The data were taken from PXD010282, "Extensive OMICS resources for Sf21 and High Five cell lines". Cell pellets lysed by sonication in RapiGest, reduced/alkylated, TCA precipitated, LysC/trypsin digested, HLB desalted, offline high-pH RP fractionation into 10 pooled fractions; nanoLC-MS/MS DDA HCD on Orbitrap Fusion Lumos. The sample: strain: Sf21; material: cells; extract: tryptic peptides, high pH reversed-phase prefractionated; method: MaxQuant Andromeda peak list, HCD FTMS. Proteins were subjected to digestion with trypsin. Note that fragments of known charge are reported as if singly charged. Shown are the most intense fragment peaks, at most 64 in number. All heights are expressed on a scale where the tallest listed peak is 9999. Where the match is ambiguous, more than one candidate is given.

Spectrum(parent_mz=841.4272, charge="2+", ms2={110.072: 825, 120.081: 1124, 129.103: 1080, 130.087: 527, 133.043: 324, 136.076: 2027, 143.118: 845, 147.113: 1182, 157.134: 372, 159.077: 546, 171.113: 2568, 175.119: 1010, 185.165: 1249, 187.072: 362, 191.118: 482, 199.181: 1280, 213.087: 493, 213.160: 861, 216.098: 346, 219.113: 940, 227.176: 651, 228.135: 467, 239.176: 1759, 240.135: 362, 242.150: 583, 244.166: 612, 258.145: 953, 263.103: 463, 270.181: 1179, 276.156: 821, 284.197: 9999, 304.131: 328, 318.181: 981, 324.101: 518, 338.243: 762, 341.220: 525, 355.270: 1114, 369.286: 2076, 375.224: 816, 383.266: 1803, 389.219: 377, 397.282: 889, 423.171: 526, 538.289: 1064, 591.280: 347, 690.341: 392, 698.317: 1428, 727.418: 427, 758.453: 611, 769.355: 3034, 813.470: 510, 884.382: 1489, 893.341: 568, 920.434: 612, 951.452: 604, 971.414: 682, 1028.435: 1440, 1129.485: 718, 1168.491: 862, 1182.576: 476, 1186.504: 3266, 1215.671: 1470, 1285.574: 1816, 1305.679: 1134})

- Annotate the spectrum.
  147.113 -> y(1) +K, 276.156 -> y(2) +E, 375.224 -> y(3) +V, 538.289 -> y(4) +Y, 698.317 -> y(5) +C[+57.0215], 769.355 -> y(6) +A, 884.382 -> y(7) +N[+0.9840], 971.414 -> y(8) +S, 1028.435 -> y(9) +G, 1129.485 -> y(10) +T, 1186.504 -> y(11) +G, 1285.574 -> y(12) +V, 171.113 -> b(2) +IG, 284.197 -> b(3) +L, 397.282 -> b(4) +I, 129.103 -> y(1)-H2O, 130.087 -> y(1)-NH3, 258.145 -> y(2)-H2O, 1168.491 -> y(11)-H2O, 143.118 -> a(2), 369.286 -> a(4), 159.077 -> GT internal, 185.165 -> IV-CO internal, 187.072 -> N[+0.9840]A internal, 199.181 -> LI-CO internal, 213.160 -> IV internal, 216.098 -> GTG internal, 227.176 -> LI internal, 270.181 -> IVG internal, 324.101 -> C[+57.0215]Y internal, 383.266 -> GLIV internal, 423.171 -> C[+57.0215]YV internal, 133.043 -> imm C(cam), 136.076 -> imm Y

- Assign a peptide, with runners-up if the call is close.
  IGLIVGTGSN[+0.9840]AC[+57.0215]YVEK
Assignment confidence: 99%

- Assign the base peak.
  m/z 284.197 represents b(3), namely the first 3 residues (IGL), charge 1+.